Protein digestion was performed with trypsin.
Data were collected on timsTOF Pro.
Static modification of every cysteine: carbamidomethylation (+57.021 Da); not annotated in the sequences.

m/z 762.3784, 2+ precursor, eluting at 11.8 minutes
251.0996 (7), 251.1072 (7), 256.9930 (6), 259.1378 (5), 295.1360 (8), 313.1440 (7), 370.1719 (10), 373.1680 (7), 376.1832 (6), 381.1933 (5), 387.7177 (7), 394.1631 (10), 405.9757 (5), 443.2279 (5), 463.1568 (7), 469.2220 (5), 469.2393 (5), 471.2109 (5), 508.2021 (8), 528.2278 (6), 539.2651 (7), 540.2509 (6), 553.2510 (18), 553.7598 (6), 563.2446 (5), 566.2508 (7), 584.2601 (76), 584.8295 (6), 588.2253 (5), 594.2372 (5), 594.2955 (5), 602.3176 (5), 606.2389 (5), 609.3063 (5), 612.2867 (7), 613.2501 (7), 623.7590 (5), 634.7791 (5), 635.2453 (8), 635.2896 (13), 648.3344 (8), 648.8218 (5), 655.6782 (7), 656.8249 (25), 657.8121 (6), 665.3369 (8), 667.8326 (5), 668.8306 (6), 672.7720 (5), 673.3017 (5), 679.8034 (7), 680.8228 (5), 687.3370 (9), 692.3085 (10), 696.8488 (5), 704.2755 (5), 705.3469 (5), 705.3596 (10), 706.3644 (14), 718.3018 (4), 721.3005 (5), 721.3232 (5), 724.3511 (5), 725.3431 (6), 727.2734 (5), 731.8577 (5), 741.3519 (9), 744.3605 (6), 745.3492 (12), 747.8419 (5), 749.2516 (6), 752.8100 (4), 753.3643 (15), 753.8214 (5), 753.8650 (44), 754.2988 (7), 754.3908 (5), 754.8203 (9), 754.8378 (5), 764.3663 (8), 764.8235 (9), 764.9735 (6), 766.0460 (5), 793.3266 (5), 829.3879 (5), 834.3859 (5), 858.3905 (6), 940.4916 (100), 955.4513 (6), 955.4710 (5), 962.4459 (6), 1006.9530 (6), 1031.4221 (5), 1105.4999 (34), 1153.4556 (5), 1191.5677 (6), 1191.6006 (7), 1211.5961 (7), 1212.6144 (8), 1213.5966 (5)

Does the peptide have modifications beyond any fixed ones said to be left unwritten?
No, none.

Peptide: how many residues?
It has 13 residues.

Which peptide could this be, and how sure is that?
{"NPTGVDPRPEQWK": "very high"}

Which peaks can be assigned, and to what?
940.4916 [y7] | 584.2601 [b6] | 753.8650 [p-NH3 2+] | 656.8249 [y11 2+] | 753.3643 [p-H2O 2+] | 705.3596 [y12 2+] | 370.1719 [b4] | 687.3370 [y5] | 295.1360 [b3-H2O] | 648.3344 [y11-NH3 2+] | 373.1680 [int(TGVD)] | 566.2508 [b6-H2O] | 1211.5961 [y10] | 313.1440 [b3] | 1191.5677 [b11] | 469.2393 [b5] | 696.8488 [y12-NH3 2+] | 680.8228 [b12-NH3 2+]